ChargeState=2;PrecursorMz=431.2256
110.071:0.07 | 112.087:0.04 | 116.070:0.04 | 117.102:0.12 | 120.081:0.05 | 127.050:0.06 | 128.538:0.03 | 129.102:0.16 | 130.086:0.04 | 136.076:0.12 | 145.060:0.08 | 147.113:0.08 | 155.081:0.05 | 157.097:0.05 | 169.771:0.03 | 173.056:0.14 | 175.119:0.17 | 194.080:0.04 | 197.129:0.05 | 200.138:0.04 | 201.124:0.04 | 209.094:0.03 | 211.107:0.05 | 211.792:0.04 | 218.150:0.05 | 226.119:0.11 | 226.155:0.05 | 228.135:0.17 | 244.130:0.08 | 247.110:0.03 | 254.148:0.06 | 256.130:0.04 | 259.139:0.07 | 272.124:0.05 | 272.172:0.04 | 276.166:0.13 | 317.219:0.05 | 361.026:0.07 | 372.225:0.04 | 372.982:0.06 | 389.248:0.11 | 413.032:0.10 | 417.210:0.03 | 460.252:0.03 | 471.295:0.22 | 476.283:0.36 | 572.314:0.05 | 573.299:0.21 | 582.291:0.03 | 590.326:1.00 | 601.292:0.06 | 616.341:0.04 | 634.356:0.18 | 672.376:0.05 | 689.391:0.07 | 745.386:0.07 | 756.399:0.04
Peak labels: 175.119 = y1, 276.166 = y2, 389.248 = y3, 476.283 = y4, 590.326 = y5, 689.391 = y6, 173.056 = b2, 272.124 = b3, 259.139 = y2-NH3, 372.225 = y3-NH3, 572.314 = y5-H2O, 573.299 = y5-NH3, 145.060 = a2, 244.130 = a3, 129.102 = int. GV-CO, 157.097 = int. GV, 201.124 = int. SL, 112.087 = immonium R-NH3
Top candidate: DGVNSLTR
Certainty: 0.99
Mods: none | Calculated mass: 860.4352 Da | Mass error: +1.7 ppm | Matched intensity: 53% | Backbone bonds with an ion: 6 of 7 | Precursor neutral mass: 860.437 Da | Order not shown by the fragments: D1-G2

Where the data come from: The protease used was trypsin. Acquisition details: instrument Q Exactive, fragmentation HCD.